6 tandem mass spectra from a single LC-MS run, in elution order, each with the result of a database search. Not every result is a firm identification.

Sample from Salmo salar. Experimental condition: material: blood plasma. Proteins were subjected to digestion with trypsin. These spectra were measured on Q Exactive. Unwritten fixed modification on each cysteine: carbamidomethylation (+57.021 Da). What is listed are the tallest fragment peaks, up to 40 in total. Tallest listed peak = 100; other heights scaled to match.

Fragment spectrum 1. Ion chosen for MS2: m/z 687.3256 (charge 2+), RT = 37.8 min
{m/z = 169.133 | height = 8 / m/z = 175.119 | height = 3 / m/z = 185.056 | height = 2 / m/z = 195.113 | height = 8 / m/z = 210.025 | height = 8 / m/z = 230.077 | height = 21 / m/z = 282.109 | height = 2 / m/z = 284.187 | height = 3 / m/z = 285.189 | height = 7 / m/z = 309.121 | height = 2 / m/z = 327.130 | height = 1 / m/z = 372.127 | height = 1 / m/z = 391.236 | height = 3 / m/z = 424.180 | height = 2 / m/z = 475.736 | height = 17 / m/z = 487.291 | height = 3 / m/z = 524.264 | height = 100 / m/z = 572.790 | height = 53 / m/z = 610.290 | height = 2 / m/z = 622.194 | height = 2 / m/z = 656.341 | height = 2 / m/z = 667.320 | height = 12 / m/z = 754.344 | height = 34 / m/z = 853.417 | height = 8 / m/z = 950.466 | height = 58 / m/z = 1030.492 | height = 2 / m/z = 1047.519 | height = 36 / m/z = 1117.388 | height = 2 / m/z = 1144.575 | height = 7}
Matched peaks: 175.119 = y1, 610.290 = y5, 667.320 = y6, 754.344 = y7, 853.417 = y8, 950.466 = y9, 475.736 = y9^2+, 1047.519 = y10, 524.264 = y10^2+, 1144.575 = y11, 572.790 = y11^2+, 230.077 = b2, 327.130 = b3, 424.180 = b4, 1030.492 = y10-NH3, 309.121 = b3-H2O, 195.113 = PP internal, 391.236 = PPPV internal
Candidate peptides:
- N(deam)NPPPVSGGSQYR	50%
- NN(deam)PPPVSGGSQYR	50%
Protein: Fibrinogen beta chain (LOC106578170, A0A1S3NAJ7); Location: 55-67

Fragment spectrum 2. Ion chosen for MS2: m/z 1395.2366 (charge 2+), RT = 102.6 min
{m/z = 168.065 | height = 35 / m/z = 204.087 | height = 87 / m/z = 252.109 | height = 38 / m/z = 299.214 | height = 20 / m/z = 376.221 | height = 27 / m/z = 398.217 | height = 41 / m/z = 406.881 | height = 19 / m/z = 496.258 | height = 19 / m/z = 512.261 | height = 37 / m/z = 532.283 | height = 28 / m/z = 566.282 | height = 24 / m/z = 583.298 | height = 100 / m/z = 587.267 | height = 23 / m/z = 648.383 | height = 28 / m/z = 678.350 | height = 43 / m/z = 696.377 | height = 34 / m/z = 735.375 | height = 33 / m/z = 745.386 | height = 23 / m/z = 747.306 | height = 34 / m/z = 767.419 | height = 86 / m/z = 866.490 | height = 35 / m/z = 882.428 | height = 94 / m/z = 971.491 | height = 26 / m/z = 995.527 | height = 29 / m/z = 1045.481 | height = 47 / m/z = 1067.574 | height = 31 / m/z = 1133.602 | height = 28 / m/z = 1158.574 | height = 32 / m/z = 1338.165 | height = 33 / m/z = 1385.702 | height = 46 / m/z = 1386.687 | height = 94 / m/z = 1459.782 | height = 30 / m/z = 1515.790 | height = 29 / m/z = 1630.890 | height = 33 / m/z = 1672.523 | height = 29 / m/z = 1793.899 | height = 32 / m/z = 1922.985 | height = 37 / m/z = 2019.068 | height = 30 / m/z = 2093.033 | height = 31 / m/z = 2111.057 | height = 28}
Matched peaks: 376.221 = y4, 678.350 = y7, 882.428 = y9, 1045.481 = y10, 1158.574 = y11, 1793.899 = y17, 1922.985 = y18, 2093.033 = y20, 398.217 = b3, 512.261 = b4, 583.298 = b5, 696.377 = b6, 767.419 = b7, 866.490 = b8, 995.527 = b9, 1630.890 = b15, 566.282 = b5-NH3, 1385.702 = p-H2O^2+, 252.109 = HN internal
Candidate peptides:
- FIHNALAVEHQASVIIYGFSSQASAK via the M+1 peak	90%
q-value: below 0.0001

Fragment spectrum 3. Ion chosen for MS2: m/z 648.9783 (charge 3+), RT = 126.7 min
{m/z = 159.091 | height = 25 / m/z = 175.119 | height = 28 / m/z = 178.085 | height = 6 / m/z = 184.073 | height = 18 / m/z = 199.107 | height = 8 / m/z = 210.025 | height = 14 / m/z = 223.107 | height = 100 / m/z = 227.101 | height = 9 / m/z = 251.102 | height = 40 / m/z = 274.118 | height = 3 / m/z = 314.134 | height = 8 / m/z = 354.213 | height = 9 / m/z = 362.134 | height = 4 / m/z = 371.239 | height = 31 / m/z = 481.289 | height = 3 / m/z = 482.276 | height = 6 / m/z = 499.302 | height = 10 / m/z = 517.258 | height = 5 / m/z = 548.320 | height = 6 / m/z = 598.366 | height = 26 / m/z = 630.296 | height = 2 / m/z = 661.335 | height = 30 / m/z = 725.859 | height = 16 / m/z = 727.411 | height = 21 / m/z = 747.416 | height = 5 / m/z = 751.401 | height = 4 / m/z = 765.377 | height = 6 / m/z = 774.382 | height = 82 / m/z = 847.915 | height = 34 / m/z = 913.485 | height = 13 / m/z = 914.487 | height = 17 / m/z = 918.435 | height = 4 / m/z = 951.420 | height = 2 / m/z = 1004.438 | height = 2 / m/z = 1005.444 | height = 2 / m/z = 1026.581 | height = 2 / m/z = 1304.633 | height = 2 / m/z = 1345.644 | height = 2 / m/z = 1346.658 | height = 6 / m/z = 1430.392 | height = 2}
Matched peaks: 175.119 = y1, 371.239 = y3, 499.302 = y4, 598.366 = y5, 727.411 = y6, 913.485 = y7, 1026.581 = y8, 725.859 = y11^2+, 774.382 = y12^2+, 847.915 = y13^2+, 251.102 = b2, 354.213 = y3-NH3, 481.289 = y4-H2O, 482.276 = y4-NH3, 765.377 = y12-H2O^2+, 223.107 = a2, 274.118 = SW internal, 159.091 = Imm-W
Candidate peptides:
- SYFPESWLWEVQPVR with a sodium ion in place of a proton (+21.982 Da) (unlocalised)	90%
Protein: Complement C5 isoform X1 (c5, A0A1S3PRG9); Location: 774-788

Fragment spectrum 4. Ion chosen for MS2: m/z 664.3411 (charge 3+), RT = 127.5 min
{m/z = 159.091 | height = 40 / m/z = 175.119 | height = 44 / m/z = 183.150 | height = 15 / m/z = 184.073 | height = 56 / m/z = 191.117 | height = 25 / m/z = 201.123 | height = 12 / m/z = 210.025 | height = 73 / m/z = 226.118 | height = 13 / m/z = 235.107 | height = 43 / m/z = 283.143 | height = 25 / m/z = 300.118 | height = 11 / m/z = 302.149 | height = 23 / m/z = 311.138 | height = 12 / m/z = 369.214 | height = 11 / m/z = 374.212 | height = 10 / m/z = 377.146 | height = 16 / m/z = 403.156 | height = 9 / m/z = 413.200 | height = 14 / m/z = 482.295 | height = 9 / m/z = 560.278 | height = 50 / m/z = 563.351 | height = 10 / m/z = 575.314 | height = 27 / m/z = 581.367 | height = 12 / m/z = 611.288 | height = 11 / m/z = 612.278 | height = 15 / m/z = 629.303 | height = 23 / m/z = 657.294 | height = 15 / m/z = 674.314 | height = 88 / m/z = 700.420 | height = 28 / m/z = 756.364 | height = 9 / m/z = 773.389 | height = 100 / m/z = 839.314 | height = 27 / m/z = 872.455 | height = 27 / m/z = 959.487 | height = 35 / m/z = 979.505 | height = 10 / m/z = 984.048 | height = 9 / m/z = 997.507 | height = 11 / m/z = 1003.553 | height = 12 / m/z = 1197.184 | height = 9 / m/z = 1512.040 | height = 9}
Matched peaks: 175.119 = y1, 374.212 = y3, 560.278 = y5, 773.389 = y7, 872.455 = y8, 959.487 = y9, 674.314 = b6, 657.294 = y6-NH3, 756.364 = y7-NH3, 300.118 = b3-H2O, 413.200 = b4-H2O, 201.123 = SL internal, 302.149 = GPF internal, 159.091 = Imm-W
Candidate peptides:
- ETSLWGPFLSVVNGEQAR via the M+1 peak	90%
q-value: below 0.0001; Protein: Transcobalamin-2 (TCO2, C0H8M3); Location: 371-388

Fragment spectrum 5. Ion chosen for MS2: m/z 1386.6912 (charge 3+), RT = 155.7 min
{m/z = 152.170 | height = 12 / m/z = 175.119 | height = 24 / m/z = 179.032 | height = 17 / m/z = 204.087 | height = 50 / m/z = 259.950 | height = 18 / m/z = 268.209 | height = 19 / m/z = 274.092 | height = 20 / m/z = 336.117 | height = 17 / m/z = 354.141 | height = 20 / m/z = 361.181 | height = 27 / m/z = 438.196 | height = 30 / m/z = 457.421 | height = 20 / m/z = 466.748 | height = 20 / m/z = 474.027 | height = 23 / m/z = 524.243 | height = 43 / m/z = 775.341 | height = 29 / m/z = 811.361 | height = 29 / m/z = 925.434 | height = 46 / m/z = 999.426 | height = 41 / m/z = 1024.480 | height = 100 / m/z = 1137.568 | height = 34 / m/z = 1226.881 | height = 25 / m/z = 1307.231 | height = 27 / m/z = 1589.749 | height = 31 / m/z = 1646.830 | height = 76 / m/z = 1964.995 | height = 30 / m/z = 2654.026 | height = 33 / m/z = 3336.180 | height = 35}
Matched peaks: 175.119 = y1, 361.181 = y3, 524.243 = y4, 811.361 = y6, 1024.480 = y8, 1137.568 = y9, 1646.830 = y15, 999.426 = b8, 775.341 = b14-H2O^2+
Candidate peptides:
- EDFHPMEIPADATLLGQVILGSSSGPGQGLLVNTWYGER via the M+3 peak	60%
- something else	40%

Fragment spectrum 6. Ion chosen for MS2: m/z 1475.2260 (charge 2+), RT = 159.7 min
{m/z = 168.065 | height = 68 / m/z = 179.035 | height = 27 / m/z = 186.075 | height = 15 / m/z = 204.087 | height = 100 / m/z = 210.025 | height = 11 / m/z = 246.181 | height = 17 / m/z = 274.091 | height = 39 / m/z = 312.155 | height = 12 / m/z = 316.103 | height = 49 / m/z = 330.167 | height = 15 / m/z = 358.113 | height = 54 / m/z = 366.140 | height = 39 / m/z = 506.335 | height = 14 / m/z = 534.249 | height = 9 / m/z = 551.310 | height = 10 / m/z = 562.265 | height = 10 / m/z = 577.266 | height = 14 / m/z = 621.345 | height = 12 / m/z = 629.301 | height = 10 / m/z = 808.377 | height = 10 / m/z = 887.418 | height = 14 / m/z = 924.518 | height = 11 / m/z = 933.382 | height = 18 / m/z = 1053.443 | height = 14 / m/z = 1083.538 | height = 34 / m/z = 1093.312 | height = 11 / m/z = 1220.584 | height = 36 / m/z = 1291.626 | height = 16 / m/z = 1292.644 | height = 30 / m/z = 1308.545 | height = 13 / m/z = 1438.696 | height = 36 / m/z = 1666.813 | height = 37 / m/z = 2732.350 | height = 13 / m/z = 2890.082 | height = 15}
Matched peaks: 246.181 = y2, 506.335 = y4, 1083.538 = y9, 1220.584 = y10, 1291.626 = y11, 1438.696 = y12, 1666.813 = y14, 330.167 = b3, 808.377 = b7, 312.155 = b3-H2O
Candidate peptides:
- LTDYSLDNFLVEVFAHGFEEDFIVK via the M+2 peak	80%
- LTDYSLDN(deam)FLVEVFAHGFEEDFIVK via the M+1 peak	10%
Protein: Inter-alpha-trypsin inhibitor heavy chain H3 (LOC106582936, A0A1S3P3C3); Location: 527-551